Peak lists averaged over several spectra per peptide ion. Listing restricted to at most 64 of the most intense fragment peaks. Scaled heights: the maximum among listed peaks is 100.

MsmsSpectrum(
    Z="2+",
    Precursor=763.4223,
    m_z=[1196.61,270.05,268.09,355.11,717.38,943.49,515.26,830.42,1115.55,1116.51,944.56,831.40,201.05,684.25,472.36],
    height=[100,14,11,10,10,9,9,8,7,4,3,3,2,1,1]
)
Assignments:
ion	m/z
y4	515.26
y5	717.38
y6	830.42
y7	943.49
y9	1115.55
y6 M+1	831.40
y7 M+1	944.56
y9 M+1	1116.51
Assignment: (ac)-ATVPGDLIW(ox)QIVR - 90%
Modifications: acetylation on the N-terminus and oxidation on W9 | Chemical formula: C70H112N18O20 | Calculated mass: 1524.8300 Da | Intensity explained: 27%

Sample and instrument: The sample originates from Zea mays. Peptides were fragmented with HCD. Low-resolution MS/MS; allow 0.5 m/z on fragment masses.